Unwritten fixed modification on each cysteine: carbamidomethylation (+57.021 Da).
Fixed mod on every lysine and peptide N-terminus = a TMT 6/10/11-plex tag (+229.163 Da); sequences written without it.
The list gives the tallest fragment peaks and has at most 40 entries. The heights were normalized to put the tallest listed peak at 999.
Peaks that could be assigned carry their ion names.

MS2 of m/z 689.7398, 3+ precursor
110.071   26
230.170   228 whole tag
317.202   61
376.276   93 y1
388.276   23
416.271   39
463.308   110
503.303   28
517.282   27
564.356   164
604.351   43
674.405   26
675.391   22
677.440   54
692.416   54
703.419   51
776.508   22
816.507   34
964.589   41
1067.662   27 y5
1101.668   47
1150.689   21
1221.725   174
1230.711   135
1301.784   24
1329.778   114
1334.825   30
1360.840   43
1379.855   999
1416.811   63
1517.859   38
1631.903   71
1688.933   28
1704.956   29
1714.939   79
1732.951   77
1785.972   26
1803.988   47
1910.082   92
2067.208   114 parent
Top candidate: VGTLVGEDKYGNK (60%); alternatively other (40%)
Precursor neutral mass: 2066.198 Da

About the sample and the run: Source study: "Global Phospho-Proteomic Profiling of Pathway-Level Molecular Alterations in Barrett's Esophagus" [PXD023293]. The analysed material came from Homo sapiens. Conditions of this sample: material: esophageal biopsy; multiplexed: Barrett's esophagus, paired adjacent normal and non-Barrett's control biopsies. The peptides result from digestion with trypsin. Spectra were acquired on Q Exactive HF-X. Peaks come from MaxQuant's processed lists, in which most multiply charged fragments are given as 1+.